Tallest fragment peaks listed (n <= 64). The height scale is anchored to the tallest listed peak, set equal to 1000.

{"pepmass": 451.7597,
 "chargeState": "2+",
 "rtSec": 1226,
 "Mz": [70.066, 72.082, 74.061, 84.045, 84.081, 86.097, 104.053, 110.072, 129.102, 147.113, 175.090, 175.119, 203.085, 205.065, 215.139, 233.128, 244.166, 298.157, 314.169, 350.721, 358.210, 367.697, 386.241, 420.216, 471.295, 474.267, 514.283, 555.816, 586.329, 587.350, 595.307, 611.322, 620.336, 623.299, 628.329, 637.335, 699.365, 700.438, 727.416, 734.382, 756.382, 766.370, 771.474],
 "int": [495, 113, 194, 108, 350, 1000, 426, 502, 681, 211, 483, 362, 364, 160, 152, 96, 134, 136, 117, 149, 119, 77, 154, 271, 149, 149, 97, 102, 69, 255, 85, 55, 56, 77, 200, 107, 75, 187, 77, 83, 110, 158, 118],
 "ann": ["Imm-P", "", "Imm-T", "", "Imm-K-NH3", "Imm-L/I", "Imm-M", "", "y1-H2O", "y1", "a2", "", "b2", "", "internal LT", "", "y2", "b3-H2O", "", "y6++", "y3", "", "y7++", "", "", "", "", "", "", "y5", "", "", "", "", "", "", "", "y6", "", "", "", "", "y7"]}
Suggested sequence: MALTKNPK [99%]
Elemental formula: C39H71N11O11S
Calculated mass: 901.5055 Da
Explained intensity: 62%
Bonds covered: 6 of 7
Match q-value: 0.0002
Protein's organism: Mus musculus

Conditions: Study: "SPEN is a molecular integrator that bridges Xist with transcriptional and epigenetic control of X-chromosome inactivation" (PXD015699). The sample originates from Mus musculus. Cleavage enzyme: trypsin. Spectra from Q Exactive HF-X, fragmentation method HCD.